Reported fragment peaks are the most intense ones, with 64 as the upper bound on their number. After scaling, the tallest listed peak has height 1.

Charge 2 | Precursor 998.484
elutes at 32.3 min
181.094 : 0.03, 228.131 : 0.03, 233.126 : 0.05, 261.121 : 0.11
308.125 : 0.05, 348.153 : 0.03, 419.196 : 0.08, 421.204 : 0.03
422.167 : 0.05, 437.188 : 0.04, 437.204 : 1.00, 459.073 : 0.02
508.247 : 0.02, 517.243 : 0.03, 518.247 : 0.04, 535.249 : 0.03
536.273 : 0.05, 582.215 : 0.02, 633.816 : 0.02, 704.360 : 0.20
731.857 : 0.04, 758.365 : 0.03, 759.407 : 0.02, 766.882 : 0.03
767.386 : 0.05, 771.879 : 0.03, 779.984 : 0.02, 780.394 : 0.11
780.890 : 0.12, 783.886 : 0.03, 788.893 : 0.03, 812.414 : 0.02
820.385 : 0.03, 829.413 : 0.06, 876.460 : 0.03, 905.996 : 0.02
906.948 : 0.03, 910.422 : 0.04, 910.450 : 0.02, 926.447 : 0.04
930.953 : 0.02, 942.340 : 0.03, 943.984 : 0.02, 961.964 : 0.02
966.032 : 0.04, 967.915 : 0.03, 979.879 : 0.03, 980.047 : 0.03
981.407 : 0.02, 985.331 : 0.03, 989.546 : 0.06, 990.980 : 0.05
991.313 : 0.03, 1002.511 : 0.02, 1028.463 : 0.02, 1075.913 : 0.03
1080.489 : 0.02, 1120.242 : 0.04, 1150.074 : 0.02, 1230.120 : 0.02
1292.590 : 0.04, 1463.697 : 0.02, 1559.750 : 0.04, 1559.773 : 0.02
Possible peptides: {"GSYLNPNNREFPAVPYSA": "highly likely, 90%"}
Modifications: none; Theoretical neutral mass: 1994.9486 Da; Intensity explained: 61%; Bond coverage: 8 of 17; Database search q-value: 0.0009
Peak annotations:
* 437.204 = y4+
* 704.360 = y7+
* 780.890 = b14++ isotope
* 261.121 = int. PY
* 780.394 = b14++
* 419.196 = y4-H2O+
* 233.126 = int. PY-CO
* 536.273 = y5+
* 308.125 = b3+
* 926.447 = y16++
* 1292.590 = b11+
* 1559.750 = b14+
* 820.385 = b15-NH3++
* 421.204 = b4+
* 348.153 = int. PYS
* 771.879 = b14-NH3++
* 517.243 = b5-H2O+
* 228.131 = int. LN
* 535.249 = b5+
* 910.450 = b16++

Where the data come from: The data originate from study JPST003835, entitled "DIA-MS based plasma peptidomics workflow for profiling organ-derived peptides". Sample source (organism): Mus musculus. Protease digestion: not performed. Mass spectrometer used: timsTOF HT.